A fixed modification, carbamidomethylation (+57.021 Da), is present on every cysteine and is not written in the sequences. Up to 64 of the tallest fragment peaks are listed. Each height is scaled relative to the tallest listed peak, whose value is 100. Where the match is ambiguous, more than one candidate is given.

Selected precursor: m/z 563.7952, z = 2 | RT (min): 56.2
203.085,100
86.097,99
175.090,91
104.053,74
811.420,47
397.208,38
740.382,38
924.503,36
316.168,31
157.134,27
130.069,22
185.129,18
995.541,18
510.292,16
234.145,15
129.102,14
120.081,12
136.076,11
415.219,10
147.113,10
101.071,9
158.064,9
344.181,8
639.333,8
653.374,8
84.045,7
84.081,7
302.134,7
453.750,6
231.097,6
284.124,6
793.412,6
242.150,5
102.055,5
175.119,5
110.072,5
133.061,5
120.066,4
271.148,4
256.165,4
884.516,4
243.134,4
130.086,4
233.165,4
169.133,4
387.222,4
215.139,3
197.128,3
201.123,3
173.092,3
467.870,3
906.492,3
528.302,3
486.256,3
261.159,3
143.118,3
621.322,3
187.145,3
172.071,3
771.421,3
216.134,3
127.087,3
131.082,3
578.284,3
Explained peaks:
  203.085 b2
  86.097 immonium L/I
  175.090 a2
  104.053 immonium M
  811.420 y7
  397.208 y3
  740.382 y6
  924.503 y8
  316.168 b3
  157.134 internal AL-CO
  185.129 internal AL
  995.541 y9
  510.292 y4
  234.145 y2
  129.102 y1-H2O
  136.076 immonium Y
  415.219 internal LATE
  147.113 y1
  344.181 internal TEI
  639.333 y5
  84.045 immonium E-H2O
  84.081 immonium K-NH3
  302.134 internal ATE
  453.750 y8-H2O²⁺
  231.097 internal TE
  284.124 internal ATE-H2O
  793.412 y7-H2O
  102.055 immonium E
  256.165 internal ALA
  243.134 internal EI
  130.086 y1-NH3
  215.139 internal EI-CO
  173.092 internal AT
  906.492 y8-H2O
  621.322 y5-H2O
  216.134 y2-H2O
Candidate peptides:
#1 MALATEIYSK 99%
PTMs: none | Formula: C50H83N11O16S | Monoisotopic mass: 1125.5740 Da | Bonds covered: 9 of 9 | From protein: Delta giardin (GL50803_0086676, A0A644FAT1) | Taxon: Giardia intestinalis | Observed mass: 1125.576 Da | Order not shown by the fragments: none

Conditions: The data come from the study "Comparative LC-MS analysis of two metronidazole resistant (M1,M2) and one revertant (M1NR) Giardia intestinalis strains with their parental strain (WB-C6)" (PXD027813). The sample originates from Giardia lamblia ATCC 50803. Peptides were generated by digestion with trypsin. MS2 spectra: HCD, acquired on Q Exactive Plus.